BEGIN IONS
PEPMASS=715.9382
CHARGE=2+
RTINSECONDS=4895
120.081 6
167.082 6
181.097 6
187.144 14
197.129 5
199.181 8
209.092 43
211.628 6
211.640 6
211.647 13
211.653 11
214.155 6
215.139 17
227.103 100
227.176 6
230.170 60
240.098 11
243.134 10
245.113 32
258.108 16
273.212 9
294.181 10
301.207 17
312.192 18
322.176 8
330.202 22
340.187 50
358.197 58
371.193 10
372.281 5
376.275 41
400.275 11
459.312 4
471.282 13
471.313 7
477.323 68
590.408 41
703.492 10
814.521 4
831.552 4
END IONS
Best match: (+42.01)-TTLIEQLITK(+229.16)
ID confidence: confident, 99%
Other candidates: none
PTMs: acetylation on the N-terminus and a TMT 6/10/11-plex tag on K10; Formula: C62[13C]4H116N13[15N]O20; Cleavages seen: 8 of 9; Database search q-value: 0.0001; Protein: Origin recognition complex subunit 6 (Orc6, Q9Y1B2); Organism: Drosophila melanogaster; Measured neutral mass: 1429.862 Da
Ion assignments: 187.144 internal-TL-CO, 197.129 internal-TL-H2O, 199.181 internal-LI-CO, 215.139 internal-TL, 227.103 b2-H2O, 227.176 internal-LI, 230.170 tag ion, 240.098 internal-EQ-H2O, 243.134 internal-IE, 245.113 b2, 258.108 internal-EQ, 330.202 a3, 340.187 b3-H2O, 358.197 b3, 371.193 internal-IEQ, 376.275 y1, 459.312 y2-H2O, 471.282 b4, 477.323 y2, 590.408 y3, 703.492 y4, 814.521 y5-NH3, 831.552 y5

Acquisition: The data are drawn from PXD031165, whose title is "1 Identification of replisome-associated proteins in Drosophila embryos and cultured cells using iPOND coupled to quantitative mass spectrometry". The sample material stems from Drosophila melanogaster. The protease here was trypsin. Which fragmentation method? HCD.